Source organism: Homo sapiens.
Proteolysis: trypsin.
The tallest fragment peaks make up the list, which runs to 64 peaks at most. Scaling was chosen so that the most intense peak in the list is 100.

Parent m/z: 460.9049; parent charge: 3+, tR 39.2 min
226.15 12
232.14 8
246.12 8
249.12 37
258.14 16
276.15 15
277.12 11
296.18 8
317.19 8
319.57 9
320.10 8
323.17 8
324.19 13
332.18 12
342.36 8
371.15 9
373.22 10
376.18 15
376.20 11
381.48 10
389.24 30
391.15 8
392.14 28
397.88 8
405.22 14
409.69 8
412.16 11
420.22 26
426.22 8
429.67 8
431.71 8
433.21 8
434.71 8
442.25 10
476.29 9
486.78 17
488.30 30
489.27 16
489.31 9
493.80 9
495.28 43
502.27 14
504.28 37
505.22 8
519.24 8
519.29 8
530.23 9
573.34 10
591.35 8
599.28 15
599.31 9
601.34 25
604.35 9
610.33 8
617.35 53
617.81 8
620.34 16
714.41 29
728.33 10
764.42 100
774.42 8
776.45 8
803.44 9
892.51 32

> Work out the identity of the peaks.
276.15 -> y2 +EK; 389.24 -> y3 +I; 488.30 -> y4 +V; 617.35 -> y5 +E; 764.42 -> y6 +F; 892.51 -> y7 +K; 495.28 -> y8^2 +P; 277.12 -> b2 +FE; 392.14 -> b3 +D; 258.14 -> y2-18; 486.78 -> y8-17^2; 599.28 -> b5-18; 249.12 -> a2; 226.15 -> internal-PK; 373.22 -> internal-PKF; 376.18 -> internal-FEV; 489.27 -> internal-FEVI; 504.28 -> internal-KFEV; 714.41 -> internal-PKFEVI

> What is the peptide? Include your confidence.
FEDPKFEVIEK, firm, 99%

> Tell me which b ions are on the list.
b2 and b3.